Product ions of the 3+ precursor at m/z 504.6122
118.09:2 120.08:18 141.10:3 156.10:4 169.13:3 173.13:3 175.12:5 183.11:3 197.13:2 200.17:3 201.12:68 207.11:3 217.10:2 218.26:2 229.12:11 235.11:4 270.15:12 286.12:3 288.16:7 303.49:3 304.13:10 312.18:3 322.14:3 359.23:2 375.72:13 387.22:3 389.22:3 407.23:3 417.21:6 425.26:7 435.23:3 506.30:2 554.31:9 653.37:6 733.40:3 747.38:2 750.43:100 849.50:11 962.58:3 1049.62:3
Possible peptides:
1. DIFSSLVPVELHR	0.99
Modified residues: none
Elemental formula: C69H110N18O20
Error: +0.3 ppm
Cleavages seen: 10 of 12
From protein: ALG-2 interacting protein X (ALiX, Q9VB05)
Location: 355-367
Taxon: Drosophila melanogaster
Measured neutral mass: 1510.815 Da
Stretches of unproven order: D1-I2, F3-S4
Peak assignments: 120.08 [immonium F], 169.13 [int VP-CO], 175.12 [y1], 197.13 [int VP], 201.12 [a2], 207.11 [int FS-CO], 217.10 [int FS-H2O], 229.12 [b2], 235.11 [int FS], 270.15 [int SSL-H2O], 288.16 [int SSL], 304.13 [int FSS-H2O], 312.18 [y2], 322.14 [int FSS], 375.72 [y6^2], 387.22 [int SSLV], 425.26 [y3], 435.23 [int IFSS], 554.31 [y4], 653.37 [y5], 733.40 [y6-NH3], 750.43 [y6], 849.50 [y7], 962.58 [y8], 1049.62 [y9]

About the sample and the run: The analysed material came from Drosophila melanogaster. Conditions of this sample: material: cultured cells; medium: Schneider's Drosophila medium; time: 48 h. For digestion, trypsin was used. Fragmentation by HCD; spectra measured on Q Exactive HF.